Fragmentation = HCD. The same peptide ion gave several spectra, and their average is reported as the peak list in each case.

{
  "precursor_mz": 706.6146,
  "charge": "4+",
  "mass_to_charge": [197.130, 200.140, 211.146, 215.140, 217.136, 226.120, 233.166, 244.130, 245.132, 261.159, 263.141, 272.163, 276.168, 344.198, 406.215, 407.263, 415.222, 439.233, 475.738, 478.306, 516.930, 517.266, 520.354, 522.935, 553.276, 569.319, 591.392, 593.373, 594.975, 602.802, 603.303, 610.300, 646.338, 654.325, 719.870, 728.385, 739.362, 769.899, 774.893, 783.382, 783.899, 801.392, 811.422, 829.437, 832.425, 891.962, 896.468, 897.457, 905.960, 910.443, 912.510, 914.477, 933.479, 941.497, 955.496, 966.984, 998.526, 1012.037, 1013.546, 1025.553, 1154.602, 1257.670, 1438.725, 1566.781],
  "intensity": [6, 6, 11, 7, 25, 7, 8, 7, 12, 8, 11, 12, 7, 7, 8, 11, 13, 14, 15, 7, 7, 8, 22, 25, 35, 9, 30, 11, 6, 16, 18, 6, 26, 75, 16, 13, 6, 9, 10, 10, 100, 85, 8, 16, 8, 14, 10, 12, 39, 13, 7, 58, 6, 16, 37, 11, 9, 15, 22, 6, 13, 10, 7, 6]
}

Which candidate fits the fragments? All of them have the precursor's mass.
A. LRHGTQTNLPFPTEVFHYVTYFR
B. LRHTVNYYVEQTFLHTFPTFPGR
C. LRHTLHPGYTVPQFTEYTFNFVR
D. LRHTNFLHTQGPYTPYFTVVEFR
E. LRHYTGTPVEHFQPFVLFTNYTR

It's E: LRHYTGTPVEHFQPFVLFTNYTR.

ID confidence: secure, 99%
Peak labels: {"197.130": "internal-PV", "217.136": "internal-PF-CO", "226.120": "internal-QP", "233.166": "internal-LF-CO", "245.132": "internal-PF", "261.159": "internal-LF", "276.168": "y(2)", "344.198": "internal-PFV", "406.215": "b(7)-H2O++", "415.222": "b(7)++", "439.233": "y(3)", "522.935": "b(13)+++", "553.276": "y(4)", "610.300": "internal-PVEHF", "646.338": "b(11)++", "654.325": "y(5)", "719.870": "b(12)++", "728.385": "b(6)", "774.893": "b(13)-H2O++", "783.382": "y(6)-H2O", "783.899": "b(13)++", "801.392": "y(6)", "811.422": "b(7)-H2O", "829.437": "b(7)", "832.425": "b(14)++", "896.468": "y(7)-H2O", "897.457": "y(7)-NH3", "905.960": "b(15)++", "914.477": "y(7)", "955.496": "b(16)++", "1012.037": "b(17)++", "1013.546": "y(8)", "1025.553": "b(9)", "1154.602": "b(10)", "1257.670": "y(10)", "1438.725": "b(12)", "1566.781": "b(13)"}